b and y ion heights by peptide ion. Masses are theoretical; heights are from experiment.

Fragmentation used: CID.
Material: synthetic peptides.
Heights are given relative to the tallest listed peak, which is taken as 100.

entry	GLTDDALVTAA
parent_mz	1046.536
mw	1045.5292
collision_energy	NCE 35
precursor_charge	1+
mz, norm. int., ion
474.292, 2, y5
502.214, 3, b5
573.251, 2, b6
686.336, 14, b7
785.404, 64, b8
886.452, 43, b9
957.489, 100, b10
989.515, 2, y10

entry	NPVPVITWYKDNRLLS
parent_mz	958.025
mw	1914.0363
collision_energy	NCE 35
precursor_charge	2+
mz, norm. int., ion
311.171, 12, b3
408.224, 2, b4
488.319, 4, y4
504.777, 2, y8²⁺
507.293, 4, b5
597.817, 2, y9²⁺
599.835, 1, b10²⁺
602.362, 28, y5
620.377, 6, b6
648.341, 2, y10²⁺
657.348, 3, b11²⁺
704.883, 5, y11²⁺
714.370, 1, b12²⁺
717.389, 11, y6
721.424, 6, b7
754.417, 7, y12²⁺
792.420, 8, b13²⁺
802.943, 89, y13²⁺
845.484, 17, y7
848.962, 14, b14²⁺
852.478, 89, y14²⁺
901.004, 31, y15²⁺
905.504, 33, b15²⁺
907.504, 5, b8
1008.547, 16, y8
1070.567, 3, b9
1194.627, 10, y9
1198.662, 3, b10
1295.674, 27, y10
1313.689, 19, b11
1408.758, 9, y11
1427.732, 1, b12
1507.827, 3, y12
1604.880, 100, y13
1703.948, 2, y14

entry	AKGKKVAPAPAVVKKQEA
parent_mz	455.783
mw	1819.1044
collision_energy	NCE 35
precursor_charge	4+
mz, norm. int., ion
129.084, 2, b3²⁺
200.139, 5, b2
257.161, 7, b3
267.832, 2, y7³⁺
284.520, 2, b9³⁺
306.713, 11, b6²⁺
316.871, 2, b10³⁺
323.862, 3, y9³⁺
340.550, 2, b11³⁺
342.232, 20, b7²⁺
347.156, 3, y3
351.711, 7, y6²⁺
373.573, 5, b12³⁺
379.892, 53, y11³⁺
385.256, 5, b4
390.758, 4, b8²⁺
401.245, 4, y7²⁺
403.571, 8, y12³⁺
406.596, 5, b13³⁺
426.277, 17, b9²⁺
436.764, 43, y8²⁺
449.294, 12, b14³⁺
474.803, 3, b10²⁺
475.251, 7, y4
479.293, 9, y14³⁺
485.290, 35, y9²⁺
491.992, 12, b15³⁺
510.322, 22, b11²⁺
513.351, 17, b5
520.809, 13, y10²⁺
521.991, 8, y15³⁺
534.679, 15, b16³⁺
540.998, 73, y16³⁺
559.856, 14, b12²⁺
569.335, 100, y11²⁺
577.693, 6, b17³⁺
583.696, 8, y17³⁺
603.346, 11, y5
604.854, 18, y12²⁺
609.390, 7, b13²⁺
612.419, 4, b6
654.388, 10, y13²⁺
683.456, 6, b7
702.414, 8, y6
718.435, 4, y14²⁺
801.483, 2, y7
851.546, 1, b9
969.573, 3, y9

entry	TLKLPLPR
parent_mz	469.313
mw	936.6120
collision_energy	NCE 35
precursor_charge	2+
mz, norm. int., ion
175.119, 2, y1
215.139, 4, b2
228.663, 1, b4²⁺
241.658, 1, y4²⁺
272.172, 4, y2
343.234, 10, b3
362.247, 45, y6²⁺
382.257, 1, b7²⁺
385.256, 2, y3
418.789, 4, y7²⁺
456.318, 45, b4
482.309, 100, y4
553.371, 2, b5
595.393, 46, y5
666.455, 2, b6
723.488, 23, y6

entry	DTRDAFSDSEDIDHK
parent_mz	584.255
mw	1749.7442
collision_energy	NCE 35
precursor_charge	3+
mz, norm. int., ion
187.095, 7, b3²⁺
217.082, 13, b2
256.645, 7, y4²⁺
280.127, 3, b5²⁺
284.172, 27, y2
314.158, 13, y5²⁺
353.661, 10, b6²⁺
373.183, 10, b3
378.680, 7, y6²⁺
397.177, 10, b7²⁺
399.199, 37, y3
422.196, 97, y7²⁺
454.691, 17, b8²⁺
479.709, 43, y8²⁺
488.210, 17, b4
498.207, 33, b9²⁺
512.283, 47, y4
523.225, 57, y9²⁺
559.247, 37, b5
562.728, 30, b10²⁺
596.759, 10, y10²⁺
620.242, 13, b11²⁺
627.310, 77, y5
632.278, 13, y11²⁺
676.784, 10, b12²⁺
689.792, 10, y12²⁺
706.315, 100, b6
734.297, 10, b13²⁺
756.352, 57, y6
767.842, 17, y13²⁺
793.348, 47, b7
802.827, 43, b14²⁺
818.366, 7, y14²⁺
843.384, 43, y7
908.374, 70, b8
958.411, 20, y8
995.406, 17, b9
1045.443, 13, y9
1124.449, 7, b10
1239.476, 10, b11

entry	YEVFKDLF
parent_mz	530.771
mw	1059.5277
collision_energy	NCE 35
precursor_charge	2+
mz, norm. int., ion
166.086, 13, y1
279.170, 6, y2
293.113, 66, b2
384.718, 2, y6²⁺
392.182, 21, b3
394.197, 3, y3
448.232, 37, b7²⁺
522.292, 27, y4
539.250, 2, b4
667.345, 4, b5
669.361, 40, y5
768.429, 100, y6
782.372, 9, b6
895.456, 34, b7
897.472, 3, y7

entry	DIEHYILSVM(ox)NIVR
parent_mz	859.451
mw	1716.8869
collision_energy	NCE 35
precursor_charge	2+
mz, norm. int., ion
274.187, 2, y2
387.271, 4, y3
495.220, 35, b4
501.314, 15, y4
648.350, 37, y5
658.283, 75, b5
666.319, 2, b11²⁺
680.874, 54, y11²⁺
722.861, 8, b12²⁺
745.395, 21, y12²⁺
747.418, 23, y6
771.367, 90, b6
772.395, 25, b13²⁺
801.937, 23, y13²⁺
834.450, 94, y7
884.451, 54, b7
947.534, 96, y8
971.483, 15, b8
1060.618, 100, y9
1070.552, 4, b9
1217.587, 10, b10
1223.682, 62, y10
1360.741, 6, y11
1444.714, 6, b12
1543.782, 8, b13

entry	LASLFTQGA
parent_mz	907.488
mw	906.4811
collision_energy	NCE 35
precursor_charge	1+
mz, norm. int., ion
272.160, 3, b3
275.135, 4, y3
376.183, 12, y4
385.245, 3, b4
523.251, 29, y5
532.313, 26, b5
633.361, 19, b6
636.335, 18, y6
723.367, 12, y7
761.419, 100, b7
794.404, 6, y8
818.441, 74, b8

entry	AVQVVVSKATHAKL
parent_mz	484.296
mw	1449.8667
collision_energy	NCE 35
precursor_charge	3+
mz, norm. int., ion
171.113, 9, b2
299.171, 8, b3
320.692, 1, y6²⁺
384.740, 2, y7²⁺
398.240, 4, b4
428.256, 22, y8²⁺
468.293, 3, y4
477.790, 6, y9²⁺
497.308, 2, b5
527.324, 25, y10²⁺
569.341, 2, y5
576.859, 34, y11²⁺
596.377, 2, b6
640.888, 100, y12²⁺
660.393, 3, b13²⁺
690.422, 3, y13²⁺
855.505, 1, y8

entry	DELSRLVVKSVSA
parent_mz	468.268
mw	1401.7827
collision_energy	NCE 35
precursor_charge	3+
mz, norm. int., ion
177.087, 1, y2
245.077, 15, b2
246.145, 1, y5²⁺
295.679, 2, y6²⁺
345.213, 2, y7²⁺
358.161, 9, b3
401.755, 4, y8²⁺
407.227, 18, b7²⁺
445.193, 1, b4
456.761, 7, b8²⁺
479.806, 1, y9²⁺
491.282, 3, y5
523.322, 19, y10²⁺
579.864, 100, y11²⁺
590.351, 24, y6
601.294, 3, b5
613.859, 4, b11²⁺
644.385, 1, y12²⁺
657.375, 6, b12²⁺
689.419, 3, y7
714.378, 6, b6
813.446, 2, b7
912.515, 2, b8

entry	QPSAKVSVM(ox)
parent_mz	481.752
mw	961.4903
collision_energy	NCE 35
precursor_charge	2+
mz, norm. int., ion
166.053, 100, y1
265.122, 57, y2
352.154, 29, y3
369.197, 57, y7²⁺
451.222, 43, y4
579.317, 43, y5
737.386, 14, y7